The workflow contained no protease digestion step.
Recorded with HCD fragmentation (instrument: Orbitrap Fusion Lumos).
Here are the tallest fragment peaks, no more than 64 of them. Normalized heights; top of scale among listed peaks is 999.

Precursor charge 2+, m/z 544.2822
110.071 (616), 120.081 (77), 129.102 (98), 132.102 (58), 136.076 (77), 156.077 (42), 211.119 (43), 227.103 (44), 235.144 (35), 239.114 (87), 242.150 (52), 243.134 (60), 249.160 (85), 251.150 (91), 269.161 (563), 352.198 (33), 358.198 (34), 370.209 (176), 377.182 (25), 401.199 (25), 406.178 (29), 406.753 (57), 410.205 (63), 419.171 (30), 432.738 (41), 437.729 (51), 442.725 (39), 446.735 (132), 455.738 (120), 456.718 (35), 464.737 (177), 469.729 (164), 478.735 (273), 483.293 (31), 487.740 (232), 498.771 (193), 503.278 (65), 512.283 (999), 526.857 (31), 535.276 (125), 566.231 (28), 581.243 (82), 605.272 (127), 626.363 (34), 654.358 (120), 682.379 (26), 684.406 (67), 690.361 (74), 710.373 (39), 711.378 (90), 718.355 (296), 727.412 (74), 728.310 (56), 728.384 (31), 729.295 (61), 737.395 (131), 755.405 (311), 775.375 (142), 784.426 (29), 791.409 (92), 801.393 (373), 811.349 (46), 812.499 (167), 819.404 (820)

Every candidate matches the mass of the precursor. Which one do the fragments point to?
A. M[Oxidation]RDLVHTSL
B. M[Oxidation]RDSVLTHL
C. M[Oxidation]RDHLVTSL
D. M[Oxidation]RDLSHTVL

B

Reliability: high
Peak assignments: 110.071 (imm H), 132.102 (y1), 211.119 (int. TH-CO), 239.114 (int. TH), 242.150 (y4 2+), 251.150 (y2-H2O), 269.161 (y2), 352.198 (y3-H2O), 370.209 (y3), 401.199 (b7-H2O 2+), 410.205 (b7 2+), 419.171 (b3), 469.729 (b8-H2O 2+), 478.735 (b8 2+), 483.293 (y4), 512.283 (prec-CH4SO 2+), 535.276 (prec-H2O 2+), 605.272 (b5), 654.358 (b6-CH4SO), 690.361 (a6), 718.355 (b6), 755.405 (b7-CH4SO), 784.426 (y7), 791.409 (a7), 801.393 (b7-H2O), 819.404 (b7)